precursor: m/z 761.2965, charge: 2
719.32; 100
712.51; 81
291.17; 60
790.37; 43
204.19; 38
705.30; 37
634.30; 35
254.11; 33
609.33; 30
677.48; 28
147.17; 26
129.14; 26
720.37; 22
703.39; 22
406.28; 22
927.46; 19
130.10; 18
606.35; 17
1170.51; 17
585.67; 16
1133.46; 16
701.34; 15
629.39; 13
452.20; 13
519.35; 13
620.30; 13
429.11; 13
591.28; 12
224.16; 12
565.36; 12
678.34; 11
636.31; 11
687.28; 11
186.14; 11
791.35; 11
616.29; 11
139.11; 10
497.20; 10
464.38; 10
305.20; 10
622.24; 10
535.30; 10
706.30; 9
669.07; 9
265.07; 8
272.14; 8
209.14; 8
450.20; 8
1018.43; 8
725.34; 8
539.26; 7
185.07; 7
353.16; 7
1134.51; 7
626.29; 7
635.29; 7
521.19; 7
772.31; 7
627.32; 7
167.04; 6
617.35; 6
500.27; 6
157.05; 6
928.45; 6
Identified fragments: 147.17 y1 +K, 204.19 y2 +G, 291.17 y3 +S, 406.28 y4 +D, 535.30 y5 +E, 622.24 y6 +S, 719.32 y7 +P, 790.37 y8 +A, 927.46 y9 +H, 464.38 y9++, 1170.51 y12 +GGE, 629.39 y13++ +S, 265.07 b2 +S(+79.97)P, 616.29 b12++, 129.14 y1-H2O, 186.14 y2-H2O, 701.34 y7-H2O, 772.31 y8-H2O, 167.04 b2-H3PO4, 254.11 b3-H3PO4, 497.20 b6-H3PO4, 634.30 b7-H3PO4, 705.30 b8-H3PO4, 353.16 b8-H3PO4++, 1018.43 b11-H3PO4, 1133.46 b12-H3PO4, 712.51 precursor-H3PO4++, 635.29 b7-H3PO4 iso1, 706.30 b8-H3PO4 iso1, 720.37 y7 iso1, 791.35 y8 iso1, 928.45 y9 iso1, 1134.51 b12-H3PO4 iso1
ID: S(+79.97)PSGGEHAPSEDSGK
Probability correct: 70%
Lower-ranked matches: SPS(+79.97)GGEHAPSEDSGK (30%)
Species: Mus musculus; Neutral mass: 1520.578 Da

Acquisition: Source species: Mus musculus. Acquisition instrument: Orbitrap Fusion Lumos. Fragments were measured at unit resolution, so match them within 0.5 m/z.